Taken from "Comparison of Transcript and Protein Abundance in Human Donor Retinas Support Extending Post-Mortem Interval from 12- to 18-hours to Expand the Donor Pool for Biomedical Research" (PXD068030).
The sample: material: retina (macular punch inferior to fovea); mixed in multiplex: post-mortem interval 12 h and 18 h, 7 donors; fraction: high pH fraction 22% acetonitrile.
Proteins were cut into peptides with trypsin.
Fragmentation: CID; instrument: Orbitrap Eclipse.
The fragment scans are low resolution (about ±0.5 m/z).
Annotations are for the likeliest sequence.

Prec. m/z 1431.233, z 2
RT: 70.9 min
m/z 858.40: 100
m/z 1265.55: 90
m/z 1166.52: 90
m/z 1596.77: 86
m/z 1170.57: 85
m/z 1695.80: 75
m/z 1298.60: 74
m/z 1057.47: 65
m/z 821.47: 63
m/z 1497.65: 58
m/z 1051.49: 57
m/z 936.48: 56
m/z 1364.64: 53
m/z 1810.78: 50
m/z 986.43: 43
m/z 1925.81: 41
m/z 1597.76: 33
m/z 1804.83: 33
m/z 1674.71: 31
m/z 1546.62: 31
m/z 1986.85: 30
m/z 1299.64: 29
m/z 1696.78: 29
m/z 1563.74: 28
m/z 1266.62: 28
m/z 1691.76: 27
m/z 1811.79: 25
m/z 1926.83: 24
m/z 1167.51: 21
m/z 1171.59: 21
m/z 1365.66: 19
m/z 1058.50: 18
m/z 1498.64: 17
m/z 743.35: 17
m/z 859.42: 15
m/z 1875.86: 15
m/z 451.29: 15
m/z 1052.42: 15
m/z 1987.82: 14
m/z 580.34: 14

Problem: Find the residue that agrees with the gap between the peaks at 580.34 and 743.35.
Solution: Subtraction gives 163.01, which matches the residue mass of tyrosine (Y) (163.06).

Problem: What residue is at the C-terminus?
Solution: Lysine, K.

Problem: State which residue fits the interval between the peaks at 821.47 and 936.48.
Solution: Gap: 115.01 | Match: aspartate (D) | Residue mass: 115.03

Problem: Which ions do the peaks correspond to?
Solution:
y1	451.29
y5	821.47
y6	936.48
y7	1051.49
y8	1166.52
y9	1265.55
y10	1364.64
y12	1563.74
y13	1691.76
y14	1804.83
y15	1875.86
b2	580.34
b3	743.35
b4	858.40
b5	986.43
b6	1057.47
b7	1170.57
b8	1298.60
b10	1497.65
b11	1596.77
b12	1695.80
b13	1810.78
b14	1925.81
b4 M+1	859.42
y7 M+1	1052.42
b6 M+1	1058.50
y8 M+1	1167.51
b7 M+1	1171.59
y9 M+1	1266.62
b8 M+1	1299.64
y10 M+1	1365.66
b10 M+1	1498.64
b11 M+1	1597.76
b12 M+1	1696.78
b13 M+1	1811.79
b14 M+1	1926.83

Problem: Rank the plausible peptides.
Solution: [TMTpro]-QFYDQALQQAVVDDDANNAK[TMTpro]
Chance of being right: 0.99

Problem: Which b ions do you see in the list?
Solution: b2, b3, b4, b5, b6, b7, b8, b10, b11, b12, b13 and b14.

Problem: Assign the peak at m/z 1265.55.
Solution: m/z: 1265.55 | Ion: y9 | Description: the last 9 residues (VDDDANNAK), charge 1+

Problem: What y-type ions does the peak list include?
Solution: y1, y5, y6, y7, y8, y9, y10, y12, y13, y14 and y15.

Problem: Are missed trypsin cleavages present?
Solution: No.